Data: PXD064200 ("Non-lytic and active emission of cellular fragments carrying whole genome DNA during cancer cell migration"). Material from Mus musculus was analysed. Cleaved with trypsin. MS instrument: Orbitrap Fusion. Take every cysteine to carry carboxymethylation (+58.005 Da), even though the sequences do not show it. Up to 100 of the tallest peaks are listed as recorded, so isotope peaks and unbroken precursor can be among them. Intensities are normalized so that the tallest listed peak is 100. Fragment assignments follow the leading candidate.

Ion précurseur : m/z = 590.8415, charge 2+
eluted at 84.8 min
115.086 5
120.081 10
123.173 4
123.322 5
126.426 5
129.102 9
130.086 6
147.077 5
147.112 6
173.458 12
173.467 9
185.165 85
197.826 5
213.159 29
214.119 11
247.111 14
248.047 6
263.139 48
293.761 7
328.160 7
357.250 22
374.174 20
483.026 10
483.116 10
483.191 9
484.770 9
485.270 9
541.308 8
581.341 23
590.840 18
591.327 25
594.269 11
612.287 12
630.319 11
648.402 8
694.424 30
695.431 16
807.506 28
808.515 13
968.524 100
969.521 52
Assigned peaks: y1-H2O at 129.102, y1-NH3 at 130.086, y1 at 147.112, a2 at 185.165, b2 at 213.159, y3 at 357.250, b3 at 374.174, y8²⁺ at 484.770, y8²⁺ iso1 at 485.270, y9²⁺ at 541.308, y5 at 581.341, parent²⁺ at 590.840, y6 at 694.424, y6 iso1 at 695.431, y7 at 807.506, y7 iso1 at 808.515, y8 at 968.524, y8 iso1 at 969.521
Top candidate: VICILSHPIK
Match confidence: 99%
Precursor mass error: -0.1 ppm
Backbone bonds with an ion: 7 of 9
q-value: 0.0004
From protein: Rab GDP dissociation inhibitor beta (Gdi2, Q61598)
Residues: 300-309